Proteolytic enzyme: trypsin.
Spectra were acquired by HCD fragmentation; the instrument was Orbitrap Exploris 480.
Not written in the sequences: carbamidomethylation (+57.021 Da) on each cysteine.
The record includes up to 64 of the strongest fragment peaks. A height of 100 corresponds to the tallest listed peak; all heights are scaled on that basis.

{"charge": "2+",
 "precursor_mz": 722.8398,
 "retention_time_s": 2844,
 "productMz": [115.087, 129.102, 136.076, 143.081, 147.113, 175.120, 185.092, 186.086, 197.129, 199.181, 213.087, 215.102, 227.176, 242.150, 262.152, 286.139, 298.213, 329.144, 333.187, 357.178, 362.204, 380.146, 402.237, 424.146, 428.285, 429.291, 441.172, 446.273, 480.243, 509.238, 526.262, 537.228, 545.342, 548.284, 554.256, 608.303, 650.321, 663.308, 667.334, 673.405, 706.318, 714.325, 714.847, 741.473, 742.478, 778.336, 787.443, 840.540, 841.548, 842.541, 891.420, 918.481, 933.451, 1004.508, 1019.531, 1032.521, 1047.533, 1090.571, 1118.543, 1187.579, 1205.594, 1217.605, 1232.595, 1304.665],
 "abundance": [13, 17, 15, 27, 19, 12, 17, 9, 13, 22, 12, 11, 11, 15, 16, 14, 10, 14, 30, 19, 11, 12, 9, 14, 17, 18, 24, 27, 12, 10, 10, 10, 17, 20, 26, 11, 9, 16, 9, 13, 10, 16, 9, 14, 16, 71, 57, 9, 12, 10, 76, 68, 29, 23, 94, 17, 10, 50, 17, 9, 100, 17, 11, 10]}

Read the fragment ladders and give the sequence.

Since the precursor at m/z 722.8398 has charge 2+, its neutral mass is 1443.665 Da.

Here is the y series, read from the C-terminus and starting from water plus a proton (19.018):
y1 147.113: +128.095 = K
y3 362.204: +215.091 = maybe N + T, or Q + S; order not shown
y4 548.284: +186.080 = W
y5 663.308: +115.024 = D
y6 778.336: +115.028 = a gap consistent with D
y7 891.420: +113.084 = L/I
y8 1004.508: +113.088 = L/I
y9 1118.543: +114.035 = N
y10 1232.595: +114.052 = N
Delta mass, final y ion to intact peptide (MH+): 212.08 = maybe D + P; order not shown

b series from the N-terminal end, starting value H+ (1.007):
b2 213.087: +212.080 = maybe D + P; order not shown
b4 441.172: +228.085 = maybe M + P, or N + N; order not shown
b5 554.256: +113.084 = L/I
b6 667.334: +113.078 = L/I

Partial sequence: {212.080}NNLL{115.028}DW{215.091}K. Mass does not tell L from I, so L stands for either.

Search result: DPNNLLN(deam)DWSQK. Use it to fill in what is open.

The gap of 212.080 is DP, calculated 212.080.
The gap of 115.028 is N(deam), calculated 115.027.
The gap of 215.091 is SQ, calculated 215.091.
Peptide mass: 1443.663 Da (calculated).

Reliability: 99%
Assignments: {"147.113": "y1 +K", "362.204": "y3 +SQ", "548.284": "y4 +W", "663.308": "y5 +D", "778.336": "y6 +N(deam)", "891.420": "y7 +L", "1004.508": "y8 +L", "1118.543": "y9 +N", "1232.595": "y10 +N", "213.087": "b2 +DP", "441.172": "b4 +NN", "554.256": "b5 +L", "667.334": "b6 +L", "129.102": "y1-18", "424.146": "b4-17", "537.228": "b5-17", "650.321": "b6-17", "185.092": "a2", "526.262": "a5", "714.325": "prec-17^2"}